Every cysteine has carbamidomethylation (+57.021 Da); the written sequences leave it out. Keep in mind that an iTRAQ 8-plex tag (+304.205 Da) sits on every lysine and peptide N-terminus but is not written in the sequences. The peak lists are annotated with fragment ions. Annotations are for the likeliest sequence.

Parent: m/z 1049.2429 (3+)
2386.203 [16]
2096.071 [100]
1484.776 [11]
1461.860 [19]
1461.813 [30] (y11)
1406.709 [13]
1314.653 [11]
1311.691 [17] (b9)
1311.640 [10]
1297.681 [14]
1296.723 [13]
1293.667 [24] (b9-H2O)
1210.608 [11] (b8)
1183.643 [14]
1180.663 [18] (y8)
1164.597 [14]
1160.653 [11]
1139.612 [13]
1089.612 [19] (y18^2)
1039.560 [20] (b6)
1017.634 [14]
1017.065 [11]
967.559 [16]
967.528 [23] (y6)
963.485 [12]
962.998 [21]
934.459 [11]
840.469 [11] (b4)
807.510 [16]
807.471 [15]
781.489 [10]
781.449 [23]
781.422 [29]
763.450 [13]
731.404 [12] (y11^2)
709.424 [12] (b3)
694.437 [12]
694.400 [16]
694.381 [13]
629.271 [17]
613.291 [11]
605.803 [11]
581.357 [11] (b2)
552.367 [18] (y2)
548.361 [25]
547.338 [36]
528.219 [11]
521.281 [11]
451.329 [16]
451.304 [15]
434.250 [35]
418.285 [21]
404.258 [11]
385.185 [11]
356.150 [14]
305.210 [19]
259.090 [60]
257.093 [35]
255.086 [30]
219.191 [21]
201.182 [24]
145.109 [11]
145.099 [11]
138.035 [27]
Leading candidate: LYQMQANGTLLFPAINVNDSVTK (prob. 99%)
Mods: only the fixed ones; Mass error: -1.1 ppm; Source protein: Adenosylhomocysteinase (Ahy_B03g061767, A0A444ZRU7); Taxon: Arachis hypogaea; Neutral mass: 3144.707 Da; Order not fixed by the main ion series: L1-Y2, N7-G8, L10-F12, P13-I15, N16-V17, N18-V21, T22-K23

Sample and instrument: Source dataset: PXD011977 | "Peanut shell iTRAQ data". Biological source: Arachis hypogaea. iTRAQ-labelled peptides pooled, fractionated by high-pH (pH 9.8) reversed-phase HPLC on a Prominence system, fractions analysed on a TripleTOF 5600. Sample conditions: run type: fraction series; material: shell; extract: high-pH reversed-phase peptide fraction; itraq channels: mixed treatment conditions. The protease used was trypsin. Run on TripleTOF 5600.